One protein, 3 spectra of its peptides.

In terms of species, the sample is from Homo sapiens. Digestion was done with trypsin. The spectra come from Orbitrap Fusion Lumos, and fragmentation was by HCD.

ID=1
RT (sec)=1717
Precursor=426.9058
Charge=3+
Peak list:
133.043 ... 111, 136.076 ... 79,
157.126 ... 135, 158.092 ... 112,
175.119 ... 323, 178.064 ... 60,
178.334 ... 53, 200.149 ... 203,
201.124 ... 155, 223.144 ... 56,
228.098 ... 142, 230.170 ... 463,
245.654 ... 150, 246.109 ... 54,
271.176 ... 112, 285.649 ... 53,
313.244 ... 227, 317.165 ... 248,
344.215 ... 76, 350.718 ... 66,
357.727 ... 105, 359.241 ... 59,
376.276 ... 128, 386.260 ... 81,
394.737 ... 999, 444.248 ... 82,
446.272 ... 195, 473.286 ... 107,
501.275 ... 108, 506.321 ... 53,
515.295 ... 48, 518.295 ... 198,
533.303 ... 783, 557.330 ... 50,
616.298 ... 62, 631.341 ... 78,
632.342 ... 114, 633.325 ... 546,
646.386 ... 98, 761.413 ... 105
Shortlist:
#1 C(cam)K(tmt)DISSALR (near certain, 99%)
Peak identities: 175.119 y1, 359.241 y3, 446.272 y4, 533.303 y5, 646.386 y6, 761.413 y7, 518.295 b2, 633.325 b3, 317.165 b3 2+, 158.092 y1-NH3, 271.176 y2-NH3, 515.295 y5-H2O, 501.275 b2-NH3, 616.298 b3-NH3, 133.043 a1, 201.124 internal IS, 228.098 internal SSA-H2O, 246.109 internal SSA, 230.170 cleaved tag

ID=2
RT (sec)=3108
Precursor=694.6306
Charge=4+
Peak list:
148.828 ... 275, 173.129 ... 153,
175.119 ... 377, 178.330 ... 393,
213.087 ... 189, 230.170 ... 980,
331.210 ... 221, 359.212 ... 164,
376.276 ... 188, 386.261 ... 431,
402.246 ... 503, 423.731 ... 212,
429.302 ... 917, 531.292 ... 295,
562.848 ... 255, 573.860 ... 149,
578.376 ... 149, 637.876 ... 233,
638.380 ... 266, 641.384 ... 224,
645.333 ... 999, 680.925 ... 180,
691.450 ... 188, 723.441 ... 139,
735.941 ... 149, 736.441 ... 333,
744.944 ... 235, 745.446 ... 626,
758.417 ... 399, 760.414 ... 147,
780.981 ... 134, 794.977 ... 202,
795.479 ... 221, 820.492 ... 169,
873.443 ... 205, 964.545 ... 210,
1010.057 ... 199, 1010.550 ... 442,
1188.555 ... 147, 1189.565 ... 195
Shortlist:
#1 AK(tmt)PDFK(tmt)ELTVSNNDINEAGVR (near certain, 99%)
Peak identities: 175.119 y1, 331.210 y3, 402.246 y4, 531.292 y5, 645.333 y6, 758.417 y7, 873.443 y8, 1188.555 y11, 429.302 b2, 641.384 b4, 637.876 b7 2+, 744.944 b9 2+, 735.941 b9-H2O 2+, 736.441 b9-NH3 2+, 213.087 internal PD, 230.170 cleaved tag, 638.380 b7 2+ isotope, 1189.565 y11 isotope

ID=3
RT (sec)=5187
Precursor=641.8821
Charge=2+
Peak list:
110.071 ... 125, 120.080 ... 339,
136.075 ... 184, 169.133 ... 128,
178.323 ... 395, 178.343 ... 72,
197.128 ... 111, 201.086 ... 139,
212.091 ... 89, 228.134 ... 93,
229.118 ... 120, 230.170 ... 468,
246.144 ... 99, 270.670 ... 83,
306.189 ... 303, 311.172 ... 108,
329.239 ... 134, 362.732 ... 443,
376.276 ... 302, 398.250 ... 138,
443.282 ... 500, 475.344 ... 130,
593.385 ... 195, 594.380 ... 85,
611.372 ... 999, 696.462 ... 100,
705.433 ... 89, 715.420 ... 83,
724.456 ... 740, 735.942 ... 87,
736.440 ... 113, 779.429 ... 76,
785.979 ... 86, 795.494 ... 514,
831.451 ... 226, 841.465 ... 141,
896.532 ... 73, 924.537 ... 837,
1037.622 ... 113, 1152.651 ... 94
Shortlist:
#1 (tmt)-VNPALAELNL (near certain, 99%)
Peak identities: 246.144 y2, 329.239 b1, 443.282 b2, 611.372 b4, 724.456 b5, 795.494 b6, 924.537 b7, 1037.622 b8, 228.134 y2-H2O, 229.118 y2-NH3, 696.462 a5, 201.086 internal AE, 230.170 cleaved tag

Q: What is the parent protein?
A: Ribonuclease inhibitor (RNH1, P13489).

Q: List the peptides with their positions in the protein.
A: CKDISSALR (45-53), VNPALAELNL (54-63), AKPDFKELTVSNNDINEAGVR (168-188).

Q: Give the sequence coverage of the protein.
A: Out of 461 residues, 40; that is 9%.